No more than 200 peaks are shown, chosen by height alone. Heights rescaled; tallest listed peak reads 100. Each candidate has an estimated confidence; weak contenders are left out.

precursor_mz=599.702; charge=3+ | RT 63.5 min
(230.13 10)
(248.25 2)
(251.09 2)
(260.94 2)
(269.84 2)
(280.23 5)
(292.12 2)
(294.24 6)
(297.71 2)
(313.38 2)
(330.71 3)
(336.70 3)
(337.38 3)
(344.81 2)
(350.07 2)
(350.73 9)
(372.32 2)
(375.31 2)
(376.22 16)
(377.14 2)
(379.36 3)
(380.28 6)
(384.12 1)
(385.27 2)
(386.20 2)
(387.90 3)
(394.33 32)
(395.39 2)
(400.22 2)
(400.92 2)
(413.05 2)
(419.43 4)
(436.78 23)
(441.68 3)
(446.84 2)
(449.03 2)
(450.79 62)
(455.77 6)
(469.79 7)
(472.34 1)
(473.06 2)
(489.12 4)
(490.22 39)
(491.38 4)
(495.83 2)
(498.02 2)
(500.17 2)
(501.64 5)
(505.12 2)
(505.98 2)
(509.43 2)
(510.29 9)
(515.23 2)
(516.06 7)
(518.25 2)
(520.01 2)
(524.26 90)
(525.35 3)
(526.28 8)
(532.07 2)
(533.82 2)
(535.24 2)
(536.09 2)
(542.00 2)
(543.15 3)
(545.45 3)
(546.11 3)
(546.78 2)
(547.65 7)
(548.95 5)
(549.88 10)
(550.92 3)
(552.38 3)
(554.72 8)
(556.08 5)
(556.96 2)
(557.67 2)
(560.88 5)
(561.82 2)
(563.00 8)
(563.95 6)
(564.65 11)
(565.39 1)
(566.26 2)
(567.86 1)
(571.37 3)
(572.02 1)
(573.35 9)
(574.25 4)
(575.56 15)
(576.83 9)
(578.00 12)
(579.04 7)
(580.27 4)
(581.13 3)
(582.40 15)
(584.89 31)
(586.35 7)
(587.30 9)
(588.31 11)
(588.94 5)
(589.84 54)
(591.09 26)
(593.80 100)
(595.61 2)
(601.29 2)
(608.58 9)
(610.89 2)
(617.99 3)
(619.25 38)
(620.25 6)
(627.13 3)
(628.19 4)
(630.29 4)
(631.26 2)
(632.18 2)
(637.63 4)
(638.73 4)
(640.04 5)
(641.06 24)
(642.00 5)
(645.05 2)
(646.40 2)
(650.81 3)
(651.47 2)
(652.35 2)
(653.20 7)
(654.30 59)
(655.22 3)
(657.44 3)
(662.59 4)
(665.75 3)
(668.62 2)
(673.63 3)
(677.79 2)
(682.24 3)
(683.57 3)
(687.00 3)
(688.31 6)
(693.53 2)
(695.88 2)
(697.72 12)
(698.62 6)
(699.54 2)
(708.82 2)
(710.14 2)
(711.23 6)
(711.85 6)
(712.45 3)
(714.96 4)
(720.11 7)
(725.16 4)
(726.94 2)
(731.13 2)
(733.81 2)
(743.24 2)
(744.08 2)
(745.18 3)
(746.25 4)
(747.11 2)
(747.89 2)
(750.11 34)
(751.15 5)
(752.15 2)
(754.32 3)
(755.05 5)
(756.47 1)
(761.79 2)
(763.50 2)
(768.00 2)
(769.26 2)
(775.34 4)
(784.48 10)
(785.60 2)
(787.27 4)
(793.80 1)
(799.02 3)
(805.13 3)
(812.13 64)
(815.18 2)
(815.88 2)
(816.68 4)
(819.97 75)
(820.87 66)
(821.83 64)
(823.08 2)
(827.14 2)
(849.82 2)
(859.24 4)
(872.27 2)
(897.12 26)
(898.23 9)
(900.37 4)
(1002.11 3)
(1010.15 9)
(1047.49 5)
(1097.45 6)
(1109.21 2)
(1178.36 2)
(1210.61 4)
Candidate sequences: {"(tmt)-K(tmt)LSIFMENK(tmt)": 0.99}
Elemental formula: C74[13C]12H144N15[15N]3O20S
Theoretical neutral mass: 1796.0839 Da
Share of listed intensity explained: 33%
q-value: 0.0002
Protein: Kinesin-associated protein 3 (Kifap3, P70188)
Location: 329-337
Organism: Mus musculus
Measured neutral mass: 1796.084 Da
Peak annotations: 350.73 [b2^2], 376.22 [y1], 377.14 [y1 M+1], 394.33 [b3^2], 450.79 [b4^2], 490.22 [y2], 491.38 [y2 M+1], 524.26 [b5^2], 587.30 [b1], 589.84 [b6^2], 593.80 [precursor-H2O^3], 619.25 [y3], 620.25 [y3 M+1], 654.30 [b7^2], 1097.45 [y7], 1210.61 [y8]

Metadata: Sample species: Mus musculus. The protein sample was treated with trypsin for digestion. Fragmentation was carried out by CID. MS2 resolution: low (0.5 m/z tolerance).